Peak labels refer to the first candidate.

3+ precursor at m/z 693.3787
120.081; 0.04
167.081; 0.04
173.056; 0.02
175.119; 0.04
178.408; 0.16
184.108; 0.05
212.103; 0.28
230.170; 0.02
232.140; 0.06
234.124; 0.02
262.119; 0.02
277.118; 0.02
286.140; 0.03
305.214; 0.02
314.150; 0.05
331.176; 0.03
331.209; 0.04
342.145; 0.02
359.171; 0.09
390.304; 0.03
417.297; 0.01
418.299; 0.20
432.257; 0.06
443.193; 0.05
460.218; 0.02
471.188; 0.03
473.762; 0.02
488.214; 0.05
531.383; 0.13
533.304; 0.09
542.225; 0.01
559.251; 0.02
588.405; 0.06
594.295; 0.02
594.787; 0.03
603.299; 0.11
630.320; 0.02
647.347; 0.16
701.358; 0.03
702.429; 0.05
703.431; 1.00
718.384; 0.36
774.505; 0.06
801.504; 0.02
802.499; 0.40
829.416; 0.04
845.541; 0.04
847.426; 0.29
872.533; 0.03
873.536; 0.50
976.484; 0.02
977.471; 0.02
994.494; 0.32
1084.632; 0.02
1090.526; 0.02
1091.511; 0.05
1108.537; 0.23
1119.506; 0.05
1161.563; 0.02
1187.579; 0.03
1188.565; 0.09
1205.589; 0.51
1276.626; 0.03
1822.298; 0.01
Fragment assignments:
- 703.431: b4
- 1205.589: y11
- 873.536: b6
- 802.499: b5
- 718.384: y7
- 994.494: y9
- 847.426: y8
- 212.103: int PN
- 1108.537: y10
- 418.299: b1
- 647.347: y6
- 531.383: b2
- 603.299: y11++
- 533.304: y5
- 1188.565: y11-NH3
- 359.171: int PNF
- 232.140: y2
- 588.405: b3
- 432.257: y4
- 774.505: a5
- 184.108: int PN-CO
- 488.214: int PNFE
- 1091.511: y10-NH3
- 120.081: imm(F)
- 331.209: y3
- 175.119: y1
- 829.416: y8-H2O
- 845.541: a6
- 1276.626: y12
- 594.787: y11-NH3++
- 286.140: int LGD
- 1187.579: y11-H2O
- 701.358: y7-NH3
- 390.304: a1
- 630.320: y6-NH3
- 305.214: tag ion
- 234.124: int NF-CO
- 1084.632: b8
- 277.118: int FE
- 559.251: int PNFEA
- 173.056: int GD
- 594.295: y11-H2O++
- 262.119: int NF
- 1090.526: y10-H2O
- 976.484: y9-H2O
- 977.471: y9-NH3
Top hit: (tmtpro)-LLGDVAPNFEANTTVGR (secure, 99%)
PTMs: a TMTpro tag on the N-terminus
Calculated mass: 2077.1129 Da
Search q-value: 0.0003
Protein: Peroxiredoxin-6 (PRDX6, P30041)

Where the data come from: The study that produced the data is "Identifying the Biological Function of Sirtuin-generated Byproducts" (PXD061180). Species: Homo sapiens. Recorded for this sample: strain: HCT116; material: cell lysate; extract: soluble fraction after 48-58 °C heat gradient; multiplexed treatments: water control, O-acetyl-ADP-ribose, ADP-ribose, nicotinamide, NAD, AMP (1 mM each). Peptides were generated by digestion with trypsin. Mass spectrometer: Orbitrap Fusion Lumos. Fragmentation method: HCD.